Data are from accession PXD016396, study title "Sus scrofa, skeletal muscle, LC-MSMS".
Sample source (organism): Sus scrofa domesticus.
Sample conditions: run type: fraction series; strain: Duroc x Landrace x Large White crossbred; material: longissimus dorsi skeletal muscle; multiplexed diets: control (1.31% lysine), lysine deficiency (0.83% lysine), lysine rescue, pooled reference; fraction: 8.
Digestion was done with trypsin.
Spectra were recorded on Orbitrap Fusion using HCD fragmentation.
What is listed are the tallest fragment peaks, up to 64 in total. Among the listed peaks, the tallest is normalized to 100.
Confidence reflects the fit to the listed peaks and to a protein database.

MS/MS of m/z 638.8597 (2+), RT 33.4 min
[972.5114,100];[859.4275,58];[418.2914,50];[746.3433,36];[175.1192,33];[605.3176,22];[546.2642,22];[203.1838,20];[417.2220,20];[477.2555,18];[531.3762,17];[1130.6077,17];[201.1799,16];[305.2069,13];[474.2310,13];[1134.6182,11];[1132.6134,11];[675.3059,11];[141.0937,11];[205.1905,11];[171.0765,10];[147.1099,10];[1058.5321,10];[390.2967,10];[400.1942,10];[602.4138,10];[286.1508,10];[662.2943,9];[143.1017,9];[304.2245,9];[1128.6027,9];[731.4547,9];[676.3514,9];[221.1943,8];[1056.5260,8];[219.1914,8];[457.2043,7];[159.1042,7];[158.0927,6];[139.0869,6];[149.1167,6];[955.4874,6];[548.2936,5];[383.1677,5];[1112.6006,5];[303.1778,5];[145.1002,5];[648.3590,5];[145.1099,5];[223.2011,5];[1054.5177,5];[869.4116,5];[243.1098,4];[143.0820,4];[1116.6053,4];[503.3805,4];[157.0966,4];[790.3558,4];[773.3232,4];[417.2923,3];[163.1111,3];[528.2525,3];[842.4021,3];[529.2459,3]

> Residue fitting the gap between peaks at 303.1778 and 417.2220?
Peak-to-peak difference 114.0442; matches asparagine (N), residue mass 114.0429.

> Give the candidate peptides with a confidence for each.
[iTRAQ8plex]-LLAEENQR (99%)

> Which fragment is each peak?
y1-NH3: 158.0927
y1: 175.1192
NQ internal: 243.1098
y2-NH3: 286.1508
y2: 303.1778
y3-NH3: 400.1942
y3: 417.2220
a2: 503.3805
y4-H2O: 528.2525
b2: 531.3762
y4: 546.2642
b3: 602.4138
y5: 675.3059
b4: 731.4547
y6: 746.3433
y7-NH3: 842.4021
y7: 859.4275

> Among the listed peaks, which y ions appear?
y1, y2, y3, y4, y5, y6 and y7.

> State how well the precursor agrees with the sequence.
From the calculated m/z, 638.8618, an error of -3.2 ppm follows.

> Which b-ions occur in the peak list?
b2, b3 and b4.